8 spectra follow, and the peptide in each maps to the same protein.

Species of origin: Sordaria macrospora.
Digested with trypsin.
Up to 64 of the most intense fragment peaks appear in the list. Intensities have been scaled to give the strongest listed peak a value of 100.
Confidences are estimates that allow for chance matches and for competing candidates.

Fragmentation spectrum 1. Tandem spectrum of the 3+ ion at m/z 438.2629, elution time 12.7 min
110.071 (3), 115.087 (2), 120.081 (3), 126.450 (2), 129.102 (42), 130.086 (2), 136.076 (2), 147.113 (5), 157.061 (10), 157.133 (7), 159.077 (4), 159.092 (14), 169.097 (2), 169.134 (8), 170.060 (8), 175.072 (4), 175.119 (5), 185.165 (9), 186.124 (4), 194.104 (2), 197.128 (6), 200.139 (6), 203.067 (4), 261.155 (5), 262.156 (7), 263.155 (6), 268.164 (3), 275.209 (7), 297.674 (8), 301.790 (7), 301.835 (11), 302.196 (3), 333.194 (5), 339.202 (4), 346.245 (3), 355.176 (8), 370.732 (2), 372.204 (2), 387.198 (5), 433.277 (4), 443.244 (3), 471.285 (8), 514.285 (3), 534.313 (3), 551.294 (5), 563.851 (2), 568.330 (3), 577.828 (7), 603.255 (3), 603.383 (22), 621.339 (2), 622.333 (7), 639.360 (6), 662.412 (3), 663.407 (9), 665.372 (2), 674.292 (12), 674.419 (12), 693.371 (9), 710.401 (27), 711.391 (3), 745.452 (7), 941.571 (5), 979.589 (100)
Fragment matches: 129.102 = y1-H2O | 130.086 = y1-NH3 | 147.113 = y1 | 159.092 = immonium W | 268.164 = int. PVA | 275.209 = y2 | 302.196 = y6++ | 339.202 = int. PVAA | 346.245 = y3 | 355.176 = b3-NH3 | 372.204 = b3 | 433.277 = y4 | 471.285 = y10++ | 551.294 = b5-NH3 | 563.851 = y12++ | 568.330 = b5 | 603.383 = y6 | 621.339 = b6-H2O | 622.333 = b6-NH3 | 639.360 = b6 | 674.419 = y7 | 693.371 = b7-NH3 | 710.401 = b7 | 745.452 = y8 | 941.571 = y10
Putative peptide: WGKPVAAIGSAKK - 99%

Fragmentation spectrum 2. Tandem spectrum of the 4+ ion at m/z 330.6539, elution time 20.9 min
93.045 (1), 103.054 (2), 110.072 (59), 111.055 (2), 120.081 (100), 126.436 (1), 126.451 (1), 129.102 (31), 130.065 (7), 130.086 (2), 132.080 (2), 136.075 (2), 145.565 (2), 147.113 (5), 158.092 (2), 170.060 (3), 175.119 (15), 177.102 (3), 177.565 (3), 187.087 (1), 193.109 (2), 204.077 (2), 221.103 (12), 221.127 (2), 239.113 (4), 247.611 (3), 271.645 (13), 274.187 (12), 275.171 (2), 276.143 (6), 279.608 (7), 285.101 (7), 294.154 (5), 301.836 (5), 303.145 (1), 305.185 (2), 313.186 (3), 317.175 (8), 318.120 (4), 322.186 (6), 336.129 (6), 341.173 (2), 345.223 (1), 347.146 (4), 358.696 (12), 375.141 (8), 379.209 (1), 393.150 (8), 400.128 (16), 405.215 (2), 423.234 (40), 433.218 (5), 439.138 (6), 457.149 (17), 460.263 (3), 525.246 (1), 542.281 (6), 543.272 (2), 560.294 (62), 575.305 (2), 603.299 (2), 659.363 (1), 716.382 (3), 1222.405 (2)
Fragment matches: 110.072 = immonium H | 120.081 = immonium F | 158.092 = y1-NH3 | 175.119 = y1 | 221.103 = b2-CH4SO | 239.113 = int. HT | 271.645 = y4-H2O++ | 285.101 = b2 | 294.154 = int. GVH | 322.186 = y2 | 336.129 = b3-CH4SO | 358.696 = y6++ | 393.150 = b4-CH4SO | 400.128 = b3 | 423.234 = y3 | 439.138 = b4-H2O | 457.149 = b4 | 542.281 = y4-H2O | 543.272 = y4-NH3 | 560.294 = y4 | 659.363 = y5 | 716.382 = y6
Putative peptide: HM[+15.9949]DGFGVHTFR - 99%

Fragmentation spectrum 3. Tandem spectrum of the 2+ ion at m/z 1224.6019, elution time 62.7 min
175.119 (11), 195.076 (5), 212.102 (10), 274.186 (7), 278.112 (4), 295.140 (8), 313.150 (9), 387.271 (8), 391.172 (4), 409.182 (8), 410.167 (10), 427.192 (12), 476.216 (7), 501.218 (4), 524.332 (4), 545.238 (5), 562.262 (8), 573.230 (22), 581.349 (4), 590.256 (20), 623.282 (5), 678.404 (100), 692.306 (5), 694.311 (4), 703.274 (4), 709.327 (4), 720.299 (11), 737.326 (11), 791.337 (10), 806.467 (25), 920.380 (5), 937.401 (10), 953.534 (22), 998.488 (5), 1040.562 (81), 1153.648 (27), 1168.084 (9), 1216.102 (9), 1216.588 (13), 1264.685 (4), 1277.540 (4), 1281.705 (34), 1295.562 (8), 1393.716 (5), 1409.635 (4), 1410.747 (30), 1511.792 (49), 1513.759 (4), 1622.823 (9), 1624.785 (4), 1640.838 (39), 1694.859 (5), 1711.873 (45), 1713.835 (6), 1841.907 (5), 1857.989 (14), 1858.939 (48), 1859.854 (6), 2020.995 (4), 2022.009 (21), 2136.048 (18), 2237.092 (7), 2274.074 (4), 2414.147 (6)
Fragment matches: 175.119 = y1 | 195.076 = b2-NH3 | 212.102 = b2 | 274.186 = y2 | 278.112 = int. NY | 295.140 = b3-H2O | 313.150 = b3 | 387.271 = y3 | 409.182 = b4-H2O | 410.167 = b4-NH3 | 427.192 = b4 | 476.216 = int. PTNY | 524.332 = y4 | 562.262 = a5 | 573.230 = b5-NH3 | 581.349 = y5 | 590.256 = b5 | 623.282 = int. PTNYF | 678.404 = y6 | 709.327 = a6 | 720.299 = b6-NH3 | 737.326 = b6 | 791.337 = b7-NH3 | 806.467 = y7 | 920.380 = b8-NH3 | 937.401 = b8 | 953.534 = y8 | 1040.562 = y9 | 1153.648 = y10 | 1264.685 = y11-NH3 | 1277.540 = b11-H2O | 1281.705 = y11 | 1295.562 = b11 | 1393.716 = y12-NH3 | 1410.747 = y12 | 1511.792 = y13 | 1622.823 = y14-H2O | 1640.838 = y14 | 1694.859 = y15-NH3 | 1711.873 = y15 | 1841.907 = y16-NH3 | 1858.939 = y16 | 2022.009 = y17 | 2136.048 = y18 | 2237.092 = y19 | 2274.074 = b20
Putative peptide: NPTNYFAETEQISFQPGHIVR - 99%

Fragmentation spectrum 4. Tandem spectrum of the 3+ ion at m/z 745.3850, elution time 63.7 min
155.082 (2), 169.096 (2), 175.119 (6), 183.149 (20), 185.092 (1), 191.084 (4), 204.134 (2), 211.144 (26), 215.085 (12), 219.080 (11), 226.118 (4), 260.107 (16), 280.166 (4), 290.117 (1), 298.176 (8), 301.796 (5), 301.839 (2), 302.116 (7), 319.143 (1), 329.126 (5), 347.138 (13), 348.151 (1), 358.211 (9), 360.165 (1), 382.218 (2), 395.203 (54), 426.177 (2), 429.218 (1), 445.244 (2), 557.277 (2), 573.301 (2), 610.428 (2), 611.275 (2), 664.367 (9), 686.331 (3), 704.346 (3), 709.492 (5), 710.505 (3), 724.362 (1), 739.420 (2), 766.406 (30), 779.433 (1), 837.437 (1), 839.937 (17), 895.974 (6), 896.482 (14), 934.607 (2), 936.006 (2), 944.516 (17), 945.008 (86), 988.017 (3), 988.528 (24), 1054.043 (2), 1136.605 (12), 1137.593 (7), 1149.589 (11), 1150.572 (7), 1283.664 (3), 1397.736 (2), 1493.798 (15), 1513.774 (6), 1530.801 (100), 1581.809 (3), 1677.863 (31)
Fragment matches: 169.096 = int. PA | 175.119 = y1 | 183.149 = int. PL-CO | 185.092 = int. SP | 191.084 = int. MS-CO | 211.144 = int. PL | 219.080 = int. MS | 226.118 = int. PAG | 260.107 = b3 | 280.166 = int. SPL-H2O | 290.117 = int. AMS | 298.176 = int. SPL | 319.143 = a4 | 329.126 = b4-H2O | 347.138 = b4 | 358.211 = int. PLF | 382.218 = int. PAGR | 395.203 = y3 | 426.177 = b5-H2O | 429.218 = int. MSPL | 445.244 = int. SPLF | 557.277 = b6 | 611.275 = y5 | 686.331 = b7-H2O | 704.346 = b7 | 724.362 = y6 | 837.437 = y7 | 895.974 = y16++ | 936.006 = y17-NH3++ | 944.516 = y17++ | 988.017 = y18++ | 1149.589 = y10 | 1513.774 = y14-NH3 | 1530.801 = y14 | 1677.863 = y15
Putative peptide: GAMSPLFPAGRPSQILTDGYR - 99%

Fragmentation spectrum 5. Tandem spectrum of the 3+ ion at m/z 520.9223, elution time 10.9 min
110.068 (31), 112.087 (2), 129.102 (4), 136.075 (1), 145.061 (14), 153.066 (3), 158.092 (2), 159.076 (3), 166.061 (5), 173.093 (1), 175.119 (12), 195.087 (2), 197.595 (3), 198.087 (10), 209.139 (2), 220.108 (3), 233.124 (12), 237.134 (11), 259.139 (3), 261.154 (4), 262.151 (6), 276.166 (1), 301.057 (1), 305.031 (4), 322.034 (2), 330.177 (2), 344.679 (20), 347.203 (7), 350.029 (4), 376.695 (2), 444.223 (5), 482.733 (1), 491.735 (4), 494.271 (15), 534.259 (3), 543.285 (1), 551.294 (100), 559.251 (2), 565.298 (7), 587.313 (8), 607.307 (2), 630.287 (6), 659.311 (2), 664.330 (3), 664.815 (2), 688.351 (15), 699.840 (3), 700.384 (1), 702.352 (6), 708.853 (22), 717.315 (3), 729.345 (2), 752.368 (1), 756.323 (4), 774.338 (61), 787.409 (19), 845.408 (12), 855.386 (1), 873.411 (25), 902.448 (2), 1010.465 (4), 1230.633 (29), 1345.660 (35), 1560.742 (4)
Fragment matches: 112.087 = immonium R-NH3 | 145.061 = b2 | 158.092 = y1-NH3 | 159.076 = int. SA | 173.093 = int. TA | 175.119 = y1 | 195.087 = int. HG | 198.087 = b3-H2O | 209.139 = int. VH-CO | 237.134 = int. VH | 259.139 = y2-NH3 | 276.166 = y2 | 330.177 = y3-NH3 | 344.679 = y6++ | 347.203 = y3 | 444.223 = int. DTAR | 494.271 = y4 | 551.294 = y5 | 565.298 = y10++ | 607.307 = y11-NH3++ | 659.311 = b7 | 664.330 = y12-H2O++ | 664.815 = y12-NH3++ | 688.351 = y6 | 699.840 = y13-H2O++ | 708.853 = y13++ | 752.368 = y14++ | 756.323 = b8-H2O | 774.338 = b8 | 845.408 = a9 | 873.411 = b9 | 902.448 = y8 | 1010.465 = b10 | 1230.633 = y11 | 1345.660 = y12 | 1560.742 = prec
Putative peptide: GSADTARDVHGFATR - 98%

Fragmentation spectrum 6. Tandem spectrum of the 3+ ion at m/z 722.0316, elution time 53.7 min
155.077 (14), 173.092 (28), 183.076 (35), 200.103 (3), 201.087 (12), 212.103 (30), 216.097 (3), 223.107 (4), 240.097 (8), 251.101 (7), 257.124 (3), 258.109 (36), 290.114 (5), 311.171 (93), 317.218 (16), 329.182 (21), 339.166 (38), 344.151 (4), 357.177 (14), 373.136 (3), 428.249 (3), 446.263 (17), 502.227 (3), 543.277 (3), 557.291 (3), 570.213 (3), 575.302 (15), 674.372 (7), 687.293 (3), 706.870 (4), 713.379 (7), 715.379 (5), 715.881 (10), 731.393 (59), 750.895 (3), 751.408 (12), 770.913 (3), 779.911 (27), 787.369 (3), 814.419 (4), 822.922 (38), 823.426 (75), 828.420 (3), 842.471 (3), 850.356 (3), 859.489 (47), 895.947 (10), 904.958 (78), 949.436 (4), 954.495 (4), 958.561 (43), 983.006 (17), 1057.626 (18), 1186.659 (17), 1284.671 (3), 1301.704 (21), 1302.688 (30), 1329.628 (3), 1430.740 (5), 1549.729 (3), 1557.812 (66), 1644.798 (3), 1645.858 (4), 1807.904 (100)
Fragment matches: 173.092 = a2 | 183.076 = b2-H2O | 200.103 = int. AQ | 201.087 = b2 | 216.097 = int. SGA | 223.107 = int. YS-CO | 240.097 = b3-H2O | 251.101 = int. YS | 257.124 = int. GAQ | 258.109 = b3 | 317.218 = y3 | 329.182 = a4 | 339.166 = b4-H2O | 357.177 = b4 | 373.136 = int. QDE | 428.249 = y4-H2O | 446.263 = y4 | 502.227 = b5-H2O | 557.291 = y5-H2O | 575.302 = y5 | 674.372 = y6 | 706.870 = y13-NH3++ | 713.379 = y7-H2O | 715.379 = y13++ | 731.393 = y7 | 750.895 = y14++ | 814.419 = y16-NH3++ | 822.922 = y16++ | 859.489 = y8 | 895.947 = y17-NH3++ | 958.561 = y9 | 1057.626 = y10 | 1186.659 = y11 | 1284.671 = y12-NH3 | 1301.704 = y12 | 1557.812 = y15 | 1807.904 = y17
Putative peptide: EAGVYSGAQDEVVKGVEEGLK - 99%

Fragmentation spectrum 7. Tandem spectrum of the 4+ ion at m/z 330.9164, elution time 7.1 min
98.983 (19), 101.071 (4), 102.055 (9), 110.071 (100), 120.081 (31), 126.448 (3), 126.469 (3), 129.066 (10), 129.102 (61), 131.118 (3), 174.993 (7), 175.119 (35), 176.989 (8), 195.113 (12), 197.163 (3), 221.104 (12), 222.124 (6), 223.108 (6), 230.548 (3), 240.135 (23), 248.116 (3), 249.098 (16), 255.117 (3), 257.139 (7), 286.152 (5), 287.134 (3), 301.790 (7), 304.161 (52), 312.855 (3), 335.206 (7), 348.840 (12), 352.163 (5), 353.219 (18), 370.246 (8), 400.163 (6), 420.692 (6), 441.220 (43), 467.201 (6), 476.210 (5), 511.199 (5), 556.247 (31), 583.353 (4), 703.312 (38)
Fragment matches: 101.071 = immonium Q | 102.055 = immonium E | 110.071 = immonium H | 120.081 = immonium F | 175.119 = y1 | 222.124 = b2-H2O | 223.108 = b2-NH3 | 240.135 = b2 | 286.152 = y2-H2O | 287.134 = y2-NH3 | 304.161 = y2 | 335.206 = b3-H2O | 352.163 = y5++ | 353.219 = b3 | 370.246 = int. KLQ | 400.163 = int. HFD | 420.692 = y6++ | 441.220 = y3 | 476.210 = y7-NH3++ | 556.247 = y4 | 703.312 = y5
Putative peptide: [-17.0265]-QKLQHFDHER - 99%

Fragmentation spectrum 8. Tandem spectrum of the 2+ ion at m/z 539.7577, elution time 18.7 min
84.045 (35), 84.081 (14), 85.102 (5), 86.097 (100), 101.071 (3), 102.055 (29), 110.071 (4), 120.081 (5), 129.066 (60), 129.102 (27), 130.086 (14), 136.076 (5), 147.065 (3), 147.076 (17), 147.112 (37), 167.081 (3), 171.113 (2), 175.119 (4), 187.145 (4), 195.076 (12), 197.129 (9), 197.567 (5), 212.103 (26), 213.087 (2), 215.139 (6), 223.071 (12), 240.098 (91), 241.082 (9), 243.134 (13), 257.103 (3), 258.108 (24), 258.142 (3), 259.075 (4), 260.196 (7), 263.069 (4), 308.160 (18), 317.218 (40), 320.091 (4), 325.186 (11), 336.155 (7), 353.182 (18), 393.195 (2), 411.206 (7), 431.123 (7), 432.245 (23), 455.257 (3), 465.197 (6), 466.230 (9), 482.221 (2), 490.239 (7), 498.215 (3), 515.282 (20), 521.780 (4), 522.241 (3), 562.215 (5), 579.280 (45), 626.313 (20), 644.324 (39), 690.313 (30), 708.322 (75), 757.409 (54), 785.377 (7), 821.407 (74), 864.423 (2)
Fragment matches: 84.045 = immonium E-H2O | 84.081 = immonium K-NH3 | 86.097 = immonium L/I | 101.071 = immonium Q | 102.055 = a1 | 129.102 = y1-H2O | 130.086 = y1-NH3 | 147.112 = y1 | 171.113 = int. GL | 215.139 = int. LE-CO | 240.098 = b2-H2O | 241.082 = b2-NH3 | 243.134 = int. LE | 258.108 = b2 | 260.196 = y2 | 263.069 = int. M[+15.9949]D | 317.218 = y3 | 320.091 = int. M[+15.9949]DG | 353.182 = b3-H2O | 411.206 = y7++ | 432.245 = y4 | 466.230 = y8-H2O++ | 482.221 = b4-H2O | 515.282 = y5-CH4SO | 579.280 = y5 | 644.324 = y6-CH4SO | 690.313 = y6-H2O | 708.322 = y6 | 757.409 = y7-CH4SO | 821.407 = y7
Putative peptide: EQLEM[+15.9949]DGLK - 99%

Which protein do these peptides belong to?
Catalase (SMACR_06468, A0A8S8ZN54).

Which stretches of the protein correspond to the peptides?
QKLQHFDHER (86-95), GSADTARDVHGFATR (148-162), HMDGFGVHTFR (242-252), NPTNYFAETEQISFQPGHIVR (352-372), EQLEMDGLK (590-598), GAMSPLFPAGRPSQILTDGYR (639-659), WGKPVAAIGSAKK (660-672), EAGVYSGAQDEVVKGVEEGLK (683-703).

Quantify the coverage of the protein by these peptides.
That is 121 of 720 residues, so 17%.